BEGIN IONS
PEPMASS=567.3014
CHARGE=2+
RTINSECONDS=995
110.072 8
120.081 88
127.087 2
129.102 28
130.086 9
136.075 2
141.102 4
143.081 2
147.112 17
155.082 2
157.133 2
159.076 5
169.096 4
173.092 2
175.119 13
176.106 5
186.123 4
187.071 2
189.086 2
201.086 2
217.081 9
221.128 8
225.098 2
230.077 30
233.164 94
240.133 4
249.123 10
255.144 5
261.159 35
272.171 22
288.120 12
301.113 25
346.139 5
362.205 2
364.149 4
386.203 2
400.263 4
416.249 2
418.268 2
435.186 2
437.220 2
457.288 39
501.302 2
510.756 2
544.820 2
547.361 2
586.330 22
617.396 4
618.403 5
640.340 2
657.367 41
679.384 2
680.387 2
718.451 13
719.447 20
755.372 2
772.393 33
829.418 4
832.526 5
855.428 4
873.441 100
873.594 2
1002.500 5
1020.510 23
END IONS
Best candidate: IFTDAEGKPR
Match confidence: 99%
Molecular formula: C50H80N14O16 | Calculated mass: 1132.5877 Da | Precursor error: +0.5 ppm | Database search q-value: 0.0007 | From protein: CSD domain-containing protein (PCOR1329_LOCUS890, A0ABN9PD03) | Observed mass: 1132.588 Da | Residues the ladder does not order: none
Peaks accounted for:
120.081 → immonium F
159.076 → DA-CO internal
173.092 → AE-CO internal
175.119 → y1
186.123 → GK internal
187.071 → DA internal
189.086 → TD-CO internal
201.086 → AE internal
217.081 → TD internal
221.128 → FT-CO internal
233.164 → a2
249.123 → FT internal
255.144 → y2-NH3
261.159 → b2
272.171 → y2
288.120 → TDA internal
346.139 → FTD-H2O internal
362.205 → b3
364.149 → FTD internal
386.203 → AEGK internal
400.263 → y3
435.186 → FTDA internal
437.220 → y8²⁺
457.288 → y4
510.756 → y9²⁺
586.330 → y5
640.340 → y6-NH3
657.367 → y6
755.372 → y7-NH3
772.393 → y7
855.428 → y8-H2O
873.441 → y8
1002.500 → y9-H2O
1020.510 → y9

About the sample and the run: Species sampled: Prorocentrum donghaiense. Recorded for this sample: material: cells (field phytoplankton); setting: coastal sea, dinoflagellate bloom area; extract: tryptic peptides, high-pH reversed-phase fraction. Proteolytic enzyme: trypsin. Mass spectrometer: Q Exactive HF. Fragmentation method: HCD.